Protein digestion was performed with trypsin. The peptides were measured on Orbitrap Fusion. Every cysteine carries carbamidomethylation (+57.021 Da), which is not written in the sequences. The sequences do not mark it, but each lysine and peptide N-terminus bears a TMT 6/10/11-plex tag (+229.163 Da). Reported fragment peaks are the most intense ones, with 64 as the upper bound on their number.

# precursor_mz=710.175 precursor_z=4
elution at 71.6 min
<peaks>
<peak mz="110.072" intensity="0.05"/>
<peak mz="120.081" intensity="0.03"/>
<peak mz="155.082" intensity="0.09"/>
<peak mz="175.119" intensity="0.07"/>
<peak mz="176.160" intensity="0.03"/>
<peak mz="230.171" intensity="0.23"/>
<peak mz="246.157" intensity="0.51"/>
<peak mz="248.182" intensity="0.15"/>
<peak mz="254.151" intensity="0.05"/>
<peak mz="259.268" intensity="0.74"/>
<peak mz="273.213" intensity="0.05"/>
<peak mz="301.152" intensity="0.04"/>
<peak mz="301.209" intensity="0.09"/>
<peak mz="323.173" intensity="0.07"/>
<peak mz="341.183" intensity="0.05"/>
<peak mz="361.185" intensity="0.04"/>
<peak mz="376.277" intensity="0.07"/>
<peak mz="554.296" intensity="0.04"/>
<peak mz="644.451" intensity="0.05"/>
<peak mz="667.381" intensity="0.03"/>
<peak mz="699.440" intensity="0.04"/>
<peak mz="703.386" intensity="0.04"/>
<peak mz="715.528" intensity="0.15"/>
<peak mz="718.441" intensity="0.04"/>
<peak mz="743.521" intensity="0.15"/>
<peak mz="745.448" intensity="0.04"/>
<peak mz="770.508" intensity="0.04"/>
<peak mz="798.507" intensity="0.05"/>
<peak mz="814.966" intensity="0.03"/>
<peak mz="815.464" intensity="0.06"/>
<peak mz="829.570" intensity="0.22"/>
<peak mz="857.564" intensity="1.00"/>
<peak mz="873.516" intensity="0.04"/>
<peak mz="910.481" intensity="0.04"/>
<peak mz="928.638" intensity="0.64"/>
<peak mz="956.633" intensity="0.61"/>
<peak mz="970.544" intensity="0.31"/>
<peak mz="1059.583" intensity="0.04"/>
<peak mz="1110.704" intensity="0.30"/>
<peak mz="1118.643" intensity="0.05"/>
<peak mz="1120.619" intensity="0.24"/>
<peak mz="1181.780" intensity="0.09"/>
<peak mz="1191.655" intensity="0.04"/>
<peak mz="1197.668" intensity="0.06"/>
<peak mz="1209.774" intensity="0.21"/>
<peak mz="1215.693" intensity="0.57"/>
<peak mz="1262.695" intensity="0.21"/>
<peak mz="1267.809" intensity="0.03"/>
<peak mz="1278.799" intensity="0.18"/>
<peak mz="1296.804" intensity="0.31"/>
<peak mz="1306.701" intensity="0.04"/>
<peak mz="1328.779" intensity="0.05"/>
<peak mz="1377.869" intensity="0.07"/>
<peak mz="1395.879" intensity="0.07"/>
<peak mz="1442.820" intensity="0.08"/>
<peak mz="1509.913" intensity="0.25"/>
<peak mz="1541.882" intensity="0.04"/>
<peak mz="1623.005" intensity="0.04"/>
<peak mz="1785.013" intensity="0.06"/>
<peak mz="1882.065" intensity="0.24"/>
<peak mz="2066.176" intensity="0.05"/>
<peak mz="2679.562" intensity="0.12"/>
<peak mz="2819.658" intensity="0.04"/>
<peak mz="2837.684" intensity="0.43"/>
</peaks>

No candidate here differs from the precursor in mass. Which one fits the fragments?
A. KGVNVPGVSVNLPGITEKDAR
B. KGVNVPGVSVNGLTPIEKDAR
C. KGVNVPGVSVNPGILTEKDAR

The answer is A.

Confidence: 0.99
Labelled peaks:
y1	175.119
y2	246.157
y3	361.185
y4	718.441
y8	1118.643
y9	1215.693
y10	1328.779
y11	1442.820
y12	1541.882
y13++	814.966
y15	1785.013
y16	1882.065
b2	644.451
b3	743.521
b4	857.564
b5	956.633
b7	1110.704
b8	1209.774
b9	1296.804
b10	1395.879
b11	1509.913
b12	1623.005
b9-H2O	1278.799
b10-H2O	1377.869
a3	715.528
a4	829.570
a5	928.638
a8	1181.780
p	2837.684
internal PG	155.082
internal VPG	254.151
internal SVN	301.152
internal PGVS	341.183
internal PGVSVN	554.296
internal TEKD	703.386
tag ion	230.171
y13++ 13C	815.464